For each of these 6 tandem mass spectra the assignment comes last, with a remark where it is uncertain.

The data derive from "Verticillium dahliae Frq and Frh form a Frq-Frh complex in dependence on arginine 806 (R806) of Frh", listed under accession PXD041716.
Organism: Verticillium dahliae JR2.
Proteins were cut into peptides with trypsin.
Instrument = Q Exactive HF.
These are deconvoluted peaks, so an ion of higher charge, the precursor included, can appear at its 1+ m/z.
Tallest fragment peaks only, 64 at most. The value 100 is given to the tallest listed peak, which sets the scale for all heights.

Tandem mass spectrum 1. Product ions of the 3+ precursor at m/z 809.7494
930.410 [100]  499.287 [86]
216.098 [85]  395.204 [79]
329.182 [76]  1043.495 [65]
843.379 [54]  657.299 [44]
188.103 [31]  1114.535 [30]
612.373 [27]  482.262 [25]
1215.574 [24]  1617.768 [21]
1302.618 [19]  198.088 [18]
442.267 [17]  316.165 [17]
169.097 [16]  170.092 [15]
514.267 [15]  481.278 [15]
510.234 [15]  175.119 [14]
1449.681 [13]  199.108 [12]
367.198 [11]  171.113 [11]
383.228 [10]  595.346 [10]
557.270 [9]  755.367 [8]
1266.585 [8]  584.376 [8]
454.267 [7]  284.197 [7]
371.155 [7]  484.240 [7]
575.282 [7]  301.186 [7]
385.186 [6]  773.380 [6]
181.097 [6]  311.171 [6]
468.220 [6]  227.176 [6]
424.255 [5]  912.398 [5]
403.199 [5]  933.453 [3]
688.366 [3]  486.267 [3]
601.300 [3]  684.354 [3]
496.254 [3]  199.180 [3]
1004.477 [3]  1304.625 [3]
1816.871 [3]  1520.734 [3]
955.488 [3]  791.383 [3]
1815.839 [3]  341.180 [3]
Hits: {"[Carbamidomethyl]-SALLGIPTPAFSTALSWFDGYR": "70%", "another sequence or form": "30%"}
Identified fragments:
* 930.410 = y7
* 499.287 = b5
* 216.098 = b2
* 395.204 = y3
* 329.182 = b3
* 1043.495 = y8
* 843.379 = y6
* 657.299 = y5
* 188.103 = a2
* 1114.535 = y9
* 612.373 = b6
* 1215.574 = y10
* 1617.768 = y14
* 1302.618 = y11
* 198.088 = b2-H2O
* 442.267 = b4
* 316.165 = int(PAF)
* 169.097 = int(PA)
* 514.267 = int(PTPAF)
* 481.278 = b5-H2O
* 510.234 = y4
* 175.119 = y1
* 1449.681 = y12
* 199.108 = int(PT)
* 367.198 = int(PTPA)
* 171.113 = int(LG)
* 584.376 = a6
* 284.197 = int(LLG)
* 575.282 = int(PAFSTA)
* 301.186 = a3
* 181.097 = int(PT-H2O)
* 311.171 = b3-H2O
* 227.176 = int(LL)
* 424.255 = b4-H2O
* 912.398 = y7-H2O
* 403.199 = int(PAFS)
* 601.300 = int(PTPAFS)
* 199.180 = int(LL-CO)

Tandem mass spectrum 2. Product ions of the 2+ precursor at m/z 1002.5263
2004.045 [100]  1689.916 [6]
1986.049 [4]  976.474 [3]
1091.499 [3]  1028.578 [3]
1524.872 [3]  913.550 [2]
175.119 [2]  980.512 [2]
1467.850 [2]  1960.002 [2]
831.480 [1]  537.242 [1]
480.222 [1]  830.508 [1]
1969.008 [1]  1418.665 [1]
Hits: {"AQDIQLVADDLTVTNPIR with a sodium ion in place of a proton (+21.982 Da); the site is not settled": "40%", "another sequence or form": "60%"}
Identified fragments:
* 2004.045 = parent
* 1689.916 = y15
* 976.474 = b9
* 1091.499 = b10
* 1028.578 = y9
* 913.550 = y8
* 175.119 = y1

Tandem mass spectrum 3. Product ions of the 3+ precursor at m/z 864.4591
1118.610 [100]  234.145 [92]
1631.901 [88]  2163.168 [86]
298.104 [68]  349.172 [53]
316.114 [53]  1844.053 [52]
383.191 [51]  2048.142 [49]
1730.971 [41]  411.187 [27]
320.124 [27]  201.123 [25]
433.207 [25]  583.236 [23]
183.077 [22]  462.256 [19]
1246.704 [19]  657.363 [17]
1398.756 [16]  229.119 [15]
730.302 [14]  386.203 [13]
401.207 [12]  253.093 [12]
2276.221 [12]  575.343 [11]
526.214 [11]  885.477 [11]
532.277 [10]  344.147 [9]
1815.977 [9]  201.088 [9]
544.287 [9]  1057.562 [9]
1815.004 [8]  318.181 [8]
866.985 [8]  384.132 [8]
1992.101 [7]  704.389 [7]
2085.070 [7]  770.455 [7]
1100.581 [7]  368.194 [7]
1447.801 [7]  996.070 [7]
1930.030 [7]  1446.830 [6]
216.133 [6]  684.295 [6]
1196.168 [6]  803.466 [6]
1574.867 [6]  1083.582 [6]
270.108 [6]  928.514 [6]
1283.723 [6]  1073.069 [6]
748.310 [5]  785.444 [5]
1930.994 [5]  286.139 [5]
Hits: {"EADIDGFLVGGASLKPAFVEIIN[Deamidated]SK": "99%"}
Elemental formula: C118H187N27O38; Taxon: Verticillium dahliae
Identified fragments:
* 1118.610 = y10
* 234.145 = y2
* 1631.901 = y16
* 2163.168 = y21
* 298.104 = b3-H2O
* 349.172 = y3
* 316.114 = b3
* 1844.053 = y18
* 2048.142 = y20
* 1730.971 = y17
* 411.187 = b4-H2O
* 320.124 = int(DGF)
* 201.123 = int(SL)
* 433.207 = int(IDGF)
* 583.236 = b6-H2O
* 183.077 = b2-H2O
* 462.256 = y4
* 1246.704 = y11
* 657.363 = int(PAFVEI)
* 229.119 = int(DI)
* 730.302 = b7-H2O
* 575.343 = y5
* 526.214 = b5-H2O
* 344.147 = int(DID)
* 201.088 = b2
* 318.181 = int(GFL)
* 704.389 = y6
* 996.070 = y19++
* 1446.830 = y13
* 216.133 = y2-H2O
* 1574.867 = y15
* 748.310 = b7
* 785.444 = y7-H2O
* 286.139 = int(IDG)

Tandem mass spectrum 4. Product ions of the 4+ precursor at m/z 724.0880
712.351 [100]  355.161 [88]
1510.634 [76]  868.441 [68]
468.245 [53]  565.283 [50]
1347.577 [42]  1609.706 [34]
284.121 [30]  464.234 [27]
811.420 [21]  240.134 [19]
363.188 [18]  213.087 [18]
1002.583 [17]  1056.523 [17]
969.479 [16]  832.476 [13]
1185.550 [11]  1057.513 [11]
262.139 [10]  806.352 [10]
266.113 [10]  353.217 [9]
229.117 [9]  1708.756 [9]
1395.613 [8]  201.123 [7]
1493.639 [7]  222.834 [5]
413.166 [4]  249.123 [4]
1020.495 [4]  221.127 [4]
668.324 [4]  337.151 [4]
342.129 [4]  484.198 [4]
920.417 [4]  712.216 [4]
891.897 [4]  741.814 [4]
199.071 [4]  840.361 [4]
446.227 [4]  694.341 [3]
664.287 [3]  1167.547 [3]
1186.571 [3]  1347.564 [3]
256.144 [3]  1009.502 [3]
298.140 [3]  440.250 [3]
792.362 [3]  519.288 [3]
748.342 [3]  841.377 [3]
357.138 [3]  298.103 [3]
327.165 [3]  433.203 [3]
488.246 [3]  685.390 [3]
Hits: {"DPAAIPWSETGAEYVVESTGVFTTTDK with a sodium ion in place of a proton (+21.982 Da) (unlocalised)": "90%"}
Identified fragments:
* 712.351 = y6
* 355.161 = b4
* 1510.634 = b14
* 868.441 = y8
* 468.245 = b5
* 565.283 = y5
* 1347.577 = b13
* 1609.706 = b15
* 284.121 = b3
* 464.234 = y4
* 811.420 = y7
* 240.134 = int(PAA)
* 363.188 = y3
* 213.087 = b2
* 1056.523 = y10
* 969.479 = y9
* 1185.550 = y11
* 262.139 = y2
* 266.113 = b3-H2O
* 353.217 = int(PAAI)
* 229.117 = int(VE)
* 1708.756 = b16
* 201.123 = int(VE-CO)
* 249.123 = int(FT)
* 221.127 = int(FT-CO)
* 337.151 = b4-H2O
* 446.227 = y4-H2O
* 694.341 = y6-H2O
* 1167.547 = y11-H2O
* 440.250 = a5
* 327.165 = a4

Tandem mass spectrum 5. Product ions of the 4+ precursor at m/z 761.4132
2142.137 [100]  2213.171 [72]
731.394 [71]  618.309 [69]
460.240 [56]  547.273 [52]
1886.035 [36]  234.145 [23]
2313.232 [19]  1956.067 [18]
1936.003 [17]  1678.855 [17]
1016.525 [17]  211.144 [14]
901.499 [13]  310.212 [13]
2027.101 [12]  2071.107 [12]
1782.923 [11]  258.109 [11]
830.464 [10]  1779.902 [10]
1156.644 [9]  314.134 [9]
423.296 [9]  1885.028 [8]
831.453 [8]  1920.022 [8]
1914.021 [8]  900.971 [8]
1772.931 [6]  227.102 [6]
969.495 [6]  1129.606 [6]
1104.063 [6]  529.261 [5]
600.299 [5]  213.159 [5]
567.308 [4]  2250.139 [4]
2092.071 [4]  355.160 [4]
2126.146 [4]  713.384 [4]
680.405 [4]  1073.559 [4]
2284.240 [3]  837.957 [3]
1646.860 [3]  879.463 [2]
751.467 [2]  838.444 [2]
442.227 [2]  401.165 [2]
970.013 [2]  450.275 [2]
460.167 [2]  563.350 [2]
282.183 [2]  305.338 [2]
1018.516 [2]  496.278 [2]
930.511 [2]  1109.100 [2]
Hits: unknown

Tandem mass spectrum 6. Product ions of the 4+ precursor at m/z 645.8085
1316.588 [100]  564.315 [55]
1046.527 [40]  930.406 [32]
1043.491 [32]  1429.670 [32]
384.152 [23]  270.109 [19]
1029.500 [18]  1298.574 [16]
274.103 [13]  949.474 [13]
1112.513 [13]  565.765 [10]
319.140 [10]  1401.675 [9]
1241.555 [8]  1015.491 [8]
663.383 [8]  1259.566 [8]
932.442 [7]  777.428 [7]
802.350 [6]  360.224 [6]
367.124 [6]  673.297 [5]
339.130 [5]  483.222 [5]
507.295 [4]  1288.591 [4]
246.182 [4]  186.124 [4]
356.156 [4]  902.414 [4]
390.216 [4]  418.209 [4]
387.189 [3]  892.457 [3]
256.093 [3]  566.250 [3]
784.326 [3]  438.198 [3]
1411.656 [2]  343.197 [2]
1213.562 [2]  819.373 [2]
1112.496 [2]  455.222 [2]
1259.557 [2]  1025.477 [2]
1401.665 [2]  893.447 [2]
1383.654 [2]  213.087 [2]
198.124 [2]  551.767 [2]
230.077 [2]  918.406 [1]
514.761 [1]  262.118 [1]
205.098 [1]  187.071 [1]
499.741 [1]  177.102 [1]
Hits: {"[Carbamidomethyl]-SVEMHHEQLSEGLPGDNVGFNVK": "30%", "another sequence or form": "70%"}
Identified fragments:
* 564.315 = y5
* 1046.527 = y10
* 384.152 = int(PGDN)
* 270.109 = int(PGD)
* 1029.500 = y10-NH3
* 274.103 = int(SEG)
* 949.474 = y9
* 319.140 = int(GFN)
* 663.383 = y6
* 932.442 = y9-NH3
* 777.428 = y7
* 360.224 = y3
* 483.222 = int(PGDNV)
* 507.295 = y4
* 246.182 = y2
* 418.209 = int(NVGF)
* 387.189 = int(LSEG)
* 892.457 = y8
* 256.093 = int(SEG-H2O)
* 566.250 = b9-NH3++
* 343.197 = y3-NH3
* 514.761 = y10-H2O++